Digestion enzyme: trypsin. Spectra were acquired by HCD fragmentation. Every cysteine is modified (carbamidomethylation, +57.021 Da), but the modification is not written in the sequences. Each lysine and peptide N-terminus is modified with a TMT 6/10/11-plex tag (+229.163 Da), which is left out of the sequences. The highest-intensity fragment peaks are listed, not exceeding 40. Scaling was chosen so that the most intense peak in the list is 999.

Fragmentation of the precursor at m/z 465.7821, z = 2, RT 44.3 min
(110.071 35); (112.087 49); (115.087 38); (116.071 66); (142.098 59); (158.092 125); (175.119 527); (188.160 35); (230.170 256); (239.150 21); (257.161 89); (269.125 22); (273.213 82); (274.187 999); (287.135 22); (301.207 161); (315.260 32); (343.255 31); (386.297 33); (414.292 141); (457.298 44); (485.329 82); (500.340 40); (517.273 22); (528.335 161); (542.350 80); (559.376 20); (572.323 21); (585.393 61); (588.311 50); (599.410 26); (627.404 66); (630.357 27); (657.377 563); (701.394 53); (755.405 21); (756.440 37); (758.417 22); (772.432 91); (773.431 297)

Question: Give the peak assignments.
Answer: 274.187 y2, 657.377 b5, 175.119 y1, 230.170 intact tag, 301.207 b1, 414.292 b2, 158.092 y1-NH3, 257.161 y2-NH3, 485.329 b3, 273.213 a1, 542.350 b4, 112.087 imm R-NH3, 756.440 b6, 386.297 a2, 630.357 y6, 517.273 y5

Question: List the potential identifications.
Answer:
#1 ALAGDVR (confidence 99%)

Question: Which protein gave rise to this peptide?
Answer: Sulfhydryl oxidase 2 (QSOX2, Q6ZRP7), residues 103 to 109.

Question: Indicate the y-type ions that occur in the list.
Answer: y1, y2, y5 and y6.

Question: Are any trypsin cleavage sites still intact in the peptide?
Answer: Zero.

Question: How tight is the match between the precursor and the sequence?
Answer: The computed m/z is 465.7821; the error is therefore -0.1 ppm.